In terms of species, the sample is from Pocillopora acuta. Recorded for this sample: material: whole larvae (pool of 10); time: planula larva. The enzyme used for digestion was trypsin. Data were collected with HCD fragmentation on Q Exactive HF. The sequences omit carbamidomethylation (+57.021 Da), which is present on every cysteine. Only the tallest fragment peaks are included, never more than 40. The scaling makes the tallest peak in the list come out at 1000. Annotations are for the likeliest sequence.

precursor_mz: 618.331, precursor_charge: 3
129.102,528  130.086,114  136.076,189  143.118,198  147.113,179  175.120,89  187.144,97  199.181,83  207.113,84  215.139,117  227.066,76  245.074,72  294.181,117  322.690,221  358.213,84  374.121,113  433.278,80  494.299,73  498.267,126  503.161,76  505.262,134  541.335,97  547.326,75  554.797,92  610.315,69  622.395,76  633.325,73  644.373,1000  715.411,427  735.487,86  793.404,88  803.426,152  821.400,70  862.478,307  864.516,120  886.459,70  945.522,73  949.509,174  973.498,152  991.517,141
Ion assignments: y1 +K (147.113); y4 +TGK (433.278); y5 +N (547.326); y6 +P (644.373); y6²⁺ (322.690); y7 +A (715.411); y8 +F (862.478); y9 +S (949.509); b5 (541.335); b7 +FD (803.426); b9 +TS (991.517); y1-H2O (129.102); y1-NH3 (130.086); b9-H2O (973.498); a2 (143.118); int. PNTGK (498.267)
Hits:
1) GLKLEFDTSFAPNTGKK (prob. 99%)
Modified residues: none; Monoisotopic mass: 1851.9731 Da